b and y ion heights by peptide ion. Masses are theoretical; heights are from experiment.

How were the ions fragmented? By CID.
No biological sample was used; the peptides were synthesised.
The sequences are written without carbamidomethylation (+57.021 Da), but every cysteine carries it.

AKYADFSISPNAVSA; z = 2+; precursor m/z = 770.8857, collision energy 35
276.155:2.0 <y(3)>,434.240:4.0 <b(4)>,
492.245:2.0 <b(9)^2>,540.772:5.0 <b(10)^2>,
549.267:8.0 <b(5)>,558.288:28.0 <y(6)>,
597.793:3.0 <b(11)^2>,633.312:9.0 <b(12)^2>,
645.320:78.0 <y(7)>,682.846:33.0 <b(13)^2>,
696.335:26.0 <b(6)>,726.362:29.0 <b(14)^2>,
735.367:11.0 <y(14)^2>,758.404:7.0 <y(8)>,
783.367:7.0 <b(7)>,845.436:18.0 <y(9)>,
896.451:100.0 <b(8)>,983.483:39.0 <b(9)>,
992.505:8.0 <y(10)>,1080.536:2.0 <b(10)>,
1107.532:4.0 <y(11)>,1178.569:2.0 <y(12)>,
1194.579:2.0 <b(11)>,1265.616:13.0 <b(12)>,
1341.632:4.0 <y(13)>,1364.684:15.0 <b(13)>

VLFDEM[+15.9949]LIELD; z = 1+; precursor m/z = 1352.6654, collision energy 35
602.340:1.0 <y(5)>,751.333:3.0 <b(6)>,
864.417:16.0 <b(7)>,878.418:6.0 <y(7)>,
977.501:41.0 <b(8)>,993.445:7.0 <y(8)>,
1106.544:63.0 <b(9)>,1140.513:2.0 <y(9)>,
1219.628:100.0 <b(10)>

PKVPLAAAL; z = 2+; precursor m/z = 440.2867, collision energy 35
132.102:5.0 <y(1)>,203.139:19.0 <y(2)>,
211.642:2.0 <b(4)^2>,226.155:12.0 <b(2)>,
274.176:6.0 <y(3)>,303.702:3.0 <b(6)^2>,
325.223:58.0 <b(3)>,339.221:31.0 <b(7)^2>,
345.213:3.0 <y(4)>,374.739:100.0 <b(8)^2>,
422.276:3.0 <b(4)>,535.360:7.0 <b(5)>,
555.350:22.0 <y(6)>,606.397:24.0 <b(6)>,
654.419:14.0 <y(7)>,677.434:59.0 <b(7)>,
748.472:24.0 <b(8)>,782.513:2.0 <y(8)>

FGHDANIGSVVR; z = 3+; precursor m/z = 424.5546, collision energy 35
175.119:5.0 <y(1)>,187.132:3.0 <y(3)^2>,
230.648:3.0 <y(4)^2>,259.158:7.0 <y(5)^2>,
274.187:15.0 <y(2)>,315.700:8.0 <y(6)^2>,
321.635:9.0 <b(6)^2>,342.156:1.0 <b(3)>,
372.722:4.0 <y(7)^2>,373.256:18.0 <y(3)>,
378.177:52.0 <b(7)^2>,406.688:16.0 <b(8)^2>,
408.240:3.0 <y(8)^2>,450.204:7.0 <b(9)^2>,
457.183:2.0 <b(4)>,460.288:38.0 <y(4)>,
499.738:47.0 <b(10)^2>,517.309:100.0 <y(5)>,
528.220:5.0 <b(5)>,534.283:10.0 <y(10)^2>,
549.272:2.0 <b(11)^2>,630.393:3.0 <y(6)>,
642.263:23.0 <b(6)>,755.347:8.0 <b(7)>,
812.369:2.0 <b(8)>,899.401:2.0 <b(9)>

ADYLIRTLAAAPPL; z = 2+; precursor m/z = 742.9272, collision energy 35
229.155:7.0 <y(2)>,326.207:72.0 <y(3)>,
397.245:16.0 <y(4)>,468.282:4.0 <y(5)>,
473.771:1.0 <b(8)^2>,539.319:5.0 <y(6)>,
544.809:1.0 <b(10)^2>,576.303:2.0 <b(5)>,
580.327:2.0 <b(11)^2>,628.854:4.0 <b(12)^2>,
652.403:1.0 <y(7)>,677.380:2.0 <b(13)^2>,
707.409:1.0 <y(13)^2>,732.404:1.0 <b(6)>,
909.552:3.0 <y(9)>,946.536:11.0 <b(8)>,
1017.573:14.0 <b(9)>,1088.610:36.0 <b(10)>,
1159.647:100.0 <b(11)>

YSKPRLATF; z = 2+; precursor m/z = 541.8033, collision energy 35
166.086:2.0 <y(1)>,251.103:4.0 <b(2)>,
267.134:6.0 <y(2)>,379.198:2.0 <b(3)>,
408.740:4.0 <b(7)^2>,416.756:34.0 <y(7)^2>,
451.255:3.0 <y(4)>,459.264:16.0 <b(8)^2>,
460.272:15.0 <y(8)^2>,607.356:3.0 <y(5)>,
632.352:2.0 <b(5)>,704.409:100.0 <y(6)>,
745.436:2.0 <b(6)>,816.473:10.0 <b(7)>,
832.504:12.0 <y(7)>,917.520:3.0 <b(8)>,
919.536:4.0 <y(8)>

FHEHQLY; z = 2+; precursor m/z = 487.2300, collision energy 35
182.081:10.0 <y(1)>,285.135:13.0 <b(2)>,
295.165:8.0 <y(2)>,340.151:27.0 <b(5)^2>,
396.693:100.0 <b(6)^2>,414.177:11.0 <b(3)>,
423.224:3.0 <y(3)>,551.236:8.0 <b(4)>,
560.283:2.0 <y(4)>,679.295:17.0 <b(5)>,
689.325:9.0 <y(5)>,792.379:16.0 <b(6)>

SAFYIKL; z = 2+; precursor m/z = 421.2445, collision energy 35
132.102:8.0 <y(1)>,159.076:26.0 <b(2)>,
260.197:8.0 <y(2)>,306.145:17.0 <b(3)>,
342.210:49.0 <y(5)^2>,355.697:13.0 <b(6)^2>,
373.281:14.0 <y(3)>,377.729:2.0 <y(6)^2>,
469.208:7.0 <b(4)>,536.344:38.0 <y(4)>,
582.292:20.0 <b(5)>,683.413:100.0 <y(5)>,
710.387:17.0 <b(6)>,754.450:1.0 <y(6)>

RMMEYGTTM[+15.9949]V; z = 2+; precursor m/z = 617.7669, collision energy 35
265.122:30.4 <y(2)>,366.169:30.4 <y(3)>,
419.189:13.0 <b(3)>,467.217:21.7 <y(4)>,
485.710:6.5 <b(8)^2>,524.238:21.7 <y(5)>,
548.232:50.0 <b(4)>,559.227:100.0 <b(9)^2>,
687.302:37.0 <y(6)>,711.295:50.0 <b(5)>,
768.317:13.0 <b(6)>,816.344:8.7 <y(7)>,
869.364:52.2 <b(7)>,947.385:4.3 <y(8)>,
970.412:56.5 <b(8)>,1117.448:10.9 <b(9)>

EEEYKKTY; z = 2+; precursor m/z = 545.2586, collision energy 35
182.081:29.3 <y(1)>,259.092:21.9 <b(2)>,
283.129:61.0 <y(2)>,340.150:2.4 <b(5)^2>,
351.695:50.0 <y(5)^2>,388.135:12.2 <b(3)>,
404.198:3.7 <b(6)^2>,411.224:52.4 <y(3)>,
416.216:42.7 <y(6)^2>,454.722:100.0 <b(7)^2>,
480.737:78.0 <y(7)^2>,539.319:24.4 <y(4)>,
551.198:3.7 <b(4)>,679.293:7.3 <b(5)>,
702.382:81.7 <y(5)>,807.388:63.4 <b(6)>,
831.425:74.4 <y(6)>,908.436:24.4 <b(7)>

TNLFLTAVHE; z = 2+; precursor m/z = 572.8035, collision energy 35
216.098:37.9 <b(2)>,285.119:24.1 <y(2)>,
329.182:37.9 <b(3)>,384.188:17.2 <y(3)>,
455.225:51.7 <y(4)>,465.258:13.8 <y(8)^2>,
476.250:34.5 <b(4)>,499.277:27.6 <b(9)^2>,
522.280:13.8 <y(9)^2>,556.273:93.1 <y(5)>,
589.334:20.7 <b(5)>,669.357:89.6 <y(6)>,
690.382:44.8 <b(6)>,761.419:10.3 <b(7)>,
816.425:100.0 <y(7)>,860.488:13.8 <b(8)>,
929.509:58.6 <y(8)>,997.547:3.4 <b(9)>

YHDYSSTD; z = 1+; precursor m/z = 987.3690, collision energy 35
301.130:17.0 <b(2)>,322.124:3.0 <y(3)>,
409.157:4.0 <y(4)>,416.156:51.0 <b(3)>,
572.220:17.0 <y(5)>,579.220:68.0 <b(4)>,
666.252:80.0 <b(5)>,687.247:21.0 <y(6)>,
753.284:67.0 <b(6)>,824.306:22.0 <y(7)>,
854.332:100.0 <b(7)>

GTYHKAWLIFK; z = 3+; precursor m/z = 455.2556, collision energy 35
147.113:4.5 <y(1)>,159.076:6.8 <b(2)>,
294.181:9.1 <y(2)>,329.669:4.5 <b(6)^2>,
353.718:4.5 <y(5)^2>,389.237:4.5 <y(6)^2>,
407.265:15.9 <y(3)>,422.709:15.9 <b(7)^2>,
479.251:9.1 <b(8)^2>,520.349:22.7 <y(4)>,
521.813:43.2 <y(8)^2>,535.793:13.6 <b(9)^2>,
587.294:6.8 <b(5)>,603.345:100.0 <y(9)^2>,
609.327:20.5 <b(10)^2>,653.869:6.8 <y(10)^2>,
658.331:4.5 <b(6)>,706.429:13.6 <y(5)>,
777.466:9.1 <y(6)>,905.561:6.8 <y(7)>

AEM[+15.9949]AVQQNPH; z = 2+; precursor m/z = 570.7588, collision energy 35
201.087:2.0 <b(2)>,253.130:24.0 <y(2)>,
348.122:15.0 <b(3)>,367.172:38.0 <y(3)>,
419.159:28.0 <b(4)>,470.719:97.0 <y(8)^2>,
495.231:45.0 <y(4)>,518.228:98.0 <b(5)>,
535.240:3.0 <y(9)^2>,623.290:100.0 <y(5)>,
646.286:29.0 <b(6)>,722.358:30.0 <y(6)>,
774.345:39.0 <b(7)>,793.395:34.0 <y(7)>,
888.388:26.0 <b(8)>,940.431:6.0 <y(8)>,
985.441:2.0 <b(9)>